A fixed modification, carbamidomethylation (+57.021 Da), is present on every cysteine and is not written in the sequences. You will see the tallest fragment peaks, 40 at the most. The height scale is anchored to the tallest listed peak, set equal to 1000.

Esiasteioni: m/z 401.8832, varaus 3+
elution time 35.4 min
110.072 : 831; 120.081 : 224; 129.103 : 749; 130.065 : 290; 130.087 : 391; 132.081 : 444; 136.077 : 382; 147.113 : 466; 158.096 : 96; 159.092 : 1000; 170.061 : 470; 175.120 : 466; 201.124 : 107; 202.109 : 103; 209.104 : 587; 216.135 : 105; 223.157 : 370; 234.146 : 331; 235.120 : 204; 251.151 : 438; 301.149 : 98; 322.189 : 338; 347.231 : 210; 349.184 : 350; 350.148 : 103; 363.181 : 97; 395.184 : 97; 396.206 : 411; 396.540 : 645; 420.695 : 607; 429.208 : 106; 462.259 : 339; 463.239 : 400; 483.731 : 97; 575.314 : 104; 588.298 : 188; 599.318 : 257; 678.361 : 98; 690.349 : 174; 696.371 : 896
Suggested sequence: WAHLPHDLSK
Reliability: very high, 99%
Chemical formula: C56H82N16O14
Precursor mass error: +6.7 ppm
Share of listed intensity explained: 62%
Cleavages seen: 7 of 9
Species: Homo sapiens
Fragment annotation: [(110.07, "imm(H)"), (129.10, "y1-H2O"), (130.09, "y1-NH3"), (147.11, "y1"), (159.09, "imm(W)"), (201.12, "internal LS"), (209.10, "internal AH"), (216.14, "y2-H2O"), (223.16, "internal HL-CO"), (234.15, "y2"), (235.12, "internal PH"), (251.15, "internal HL"), (322.19, "internal AHL"), (347.23, "y3"), (350.15, "internal PHD"), (395.18, "b3"), (396.21, "p-NH3(3+)"), (429.21, "b7(2+)"), (462.26, "y4"), (599.32, "y5"), (678.36, "y6-H2O"), (696.37, "y6")]

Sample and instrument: The origin of the sample is Homo sapiens. Fragmentation used: HCD.